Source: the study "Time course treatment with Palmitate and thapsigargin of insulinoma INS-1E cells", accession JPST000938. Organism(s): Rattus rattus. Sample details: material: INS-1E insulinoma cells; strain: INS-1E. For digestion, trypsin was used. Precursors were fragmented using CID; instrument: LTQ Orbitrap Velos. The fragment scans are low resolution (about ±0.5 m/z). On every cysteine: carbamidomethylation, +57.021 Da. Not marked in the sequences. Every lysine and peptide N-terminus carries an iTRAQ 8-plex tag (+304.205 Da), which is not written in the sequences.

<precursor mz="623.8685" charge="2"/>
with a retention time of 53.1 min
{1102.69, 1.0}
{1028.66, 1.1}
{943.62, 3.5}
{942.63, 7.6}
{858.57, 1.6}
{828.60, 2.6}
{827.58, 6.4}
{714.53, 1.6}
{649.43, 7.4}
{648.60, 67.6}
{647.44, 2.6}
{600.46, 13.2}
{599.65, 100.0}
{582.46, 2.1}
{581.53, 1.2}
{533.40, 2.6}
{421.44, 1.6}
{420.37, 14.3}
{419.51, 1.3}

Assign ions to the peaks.
y5	599.65
y6 +D	714.53
y7 +I	827.58
b1 +D	420.37
b2 +I	533.40
b3 +D	648.60
b5 +PI	858.57
y5-18	581.53
y5-17	582.46
b1 13C	421.44
y5 13C	600.46
b3 13C	649.43
y7 13C	828.60

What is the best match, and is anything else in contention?
DIDPIITR, probability 99%

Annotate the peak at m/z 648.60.
What appears at m/z 648.60 is b3, namely the first 3 residues (DID), charge 1+.

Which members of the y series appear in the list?
y5, y6 and y7.

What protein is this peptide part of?
BRCA1 interacting helicase 1 (Ints2, A0A096MJ28, Rattus norvegicus), residues 1137 to 1144.

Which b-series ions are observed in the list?
b1, b2, b3 and b5.